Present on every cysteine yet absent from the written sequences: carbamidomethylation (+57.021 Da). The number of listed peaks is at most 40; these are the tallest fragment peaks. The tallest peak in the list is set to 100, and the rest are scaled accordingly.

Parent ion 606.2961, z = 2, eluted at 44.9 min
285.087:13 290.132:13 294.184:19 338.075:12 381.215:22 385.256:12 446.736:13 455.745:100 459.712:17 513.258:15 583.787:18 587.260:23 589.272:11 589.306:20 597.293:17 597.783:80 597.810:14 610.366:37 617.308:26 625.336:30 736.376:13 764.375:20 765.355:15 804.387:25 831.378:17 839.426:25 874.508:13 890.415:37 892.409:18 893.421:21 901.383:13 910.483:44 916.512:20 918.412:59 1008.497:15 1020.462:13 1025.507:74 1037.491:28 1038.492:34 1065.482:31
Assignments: 294.184 (y2); 381.215 (y3); 625.336 (y5); 910.483 (y7); 455.745 (y7++); 1025.507 (y8); 513.258 (y8++); 587.260 (b4); 831.378 (b6); 918.412 (b7); 459.712 (b7++); 1065.482 (b8); 446.736 (y7-H2O++); 901.383 (b7-NH3); 890.415 (a7); 1037.491 (a8); 597.293 (precursor-H2O++); 597.783 (precursor-NH3++); 1038.492 (a8 13C)
Possible sequences:
1) WDERPFSFK | near certain, 99%
Mods: none
Elemental formula: C58H78N14O15
Error: +0.4 ppm
Explained intensity: 64%
Backbone bonds with an ion: 6 of 8
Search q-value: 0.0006
Precursor neutral mass: 1210.578 Da

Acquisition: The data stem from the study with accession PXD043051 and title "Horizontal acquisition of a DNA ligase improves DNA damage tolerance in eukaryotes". The biological material was derived from Adineta vaga. Recorded for this sample: material: whole animal soluble protein extract. Protease for the digest: trypsin. The mass spectrometer used for acquisition was timsTOF Pro.